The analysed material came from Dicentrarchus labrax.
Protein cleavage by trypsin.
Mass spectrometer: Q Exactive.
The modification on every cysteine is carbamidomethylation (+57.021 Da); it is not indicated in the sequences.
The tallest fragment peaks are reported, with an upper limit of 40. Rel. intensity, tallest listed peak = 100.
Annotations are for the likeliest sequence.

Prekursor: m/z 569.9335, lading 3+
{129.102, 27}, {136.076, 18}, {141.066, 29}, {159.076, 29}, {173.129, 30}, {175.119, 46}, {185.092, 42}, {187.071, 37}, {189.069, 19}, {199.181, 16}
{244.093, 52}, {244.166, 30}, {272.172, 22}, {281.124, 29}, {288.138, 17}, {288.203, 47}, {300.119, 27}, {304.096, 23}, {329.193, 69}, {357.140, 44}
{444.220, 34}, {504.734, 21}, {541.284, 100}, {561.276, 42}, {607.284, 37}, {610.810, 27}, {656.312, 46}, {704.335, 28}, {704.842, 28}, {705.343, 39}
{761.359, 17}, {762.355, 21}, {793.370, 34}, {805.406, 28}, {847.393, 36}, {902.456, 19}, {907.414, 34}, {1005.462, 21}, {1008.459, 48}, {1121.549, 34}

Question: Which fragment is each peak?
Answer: 175.119 (y(1) +R); 541.284 (y(4) +HQT); 656.312 (y(5) +D); 793.370 (y(6) +H); 907.414 (y(7) +N); 1008.459 (y(8) +T); 504.734 (y(8)++); 1121.549 (y(9) +L); 561.276 (y(9)++); 610.810 (y(10)++ +V); 704.842 (y(12)++ +GM); 762.355 (y(13)++ +D); 185.092 (b(2) +[+42.0106]-AA); 300.119 (b(3) +D); 357.140 (b(4) +G); 159.076 (int AD-CO); 187.071 (int AD); 189.069 (int GM); 244.093 (int ADG); 288.138 (int GMV); 304.096 (int DGM); 705.343 (y(12)++ isotope)

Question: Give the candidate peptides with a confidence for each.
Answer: [+42.0106]-AADGMVLTNHDHQTR
Match confidence: 0.99

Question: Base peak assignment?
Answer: The ion at m/z 541.284 is y(4), corresponding to the last 4 residues (HQTR), charge 1+.